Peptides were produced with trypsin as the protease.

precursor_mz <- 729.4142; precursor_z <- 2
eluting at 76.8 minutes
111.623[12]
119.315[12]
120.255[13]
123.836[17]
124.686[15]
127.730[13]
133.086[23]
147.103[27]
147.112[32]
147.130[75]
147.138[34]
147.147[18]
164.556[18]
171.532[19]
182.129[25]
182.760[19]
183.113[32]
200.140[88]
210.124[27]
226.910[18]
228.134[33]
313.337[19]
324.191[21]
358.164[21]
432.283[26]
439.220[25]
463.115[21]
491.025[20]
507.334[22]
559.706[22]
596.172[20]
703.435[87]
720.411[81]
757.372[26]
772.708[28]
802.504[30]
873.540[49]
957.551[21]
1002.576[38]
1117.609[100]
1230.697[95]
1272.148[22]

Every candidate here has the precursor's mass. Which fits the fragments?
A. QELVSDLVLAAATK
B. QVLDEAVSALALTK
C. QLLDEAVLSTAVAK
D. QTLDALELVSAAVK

B = QVLDEAVSALALTK. Count the b and y ions that match: 1 for A, 9 for B, 1 for C and 1 for D.

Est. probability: 0.99
Fragment matches: 147.112 is y1 | 200.140 is a2 | 210.124 is b2-H2O | 228.134 is b2 | 324.191 is b3-NH3 | 432.283 is y4 | 439.220 is b4-NH3 | 703.435 is y7 | 720.411 is precursor-H2O 2+ | 802.504 is y8 | 873.540 is y9 | 1002.576 is y10 | 1117.609 is y11 | 1230.697 is y12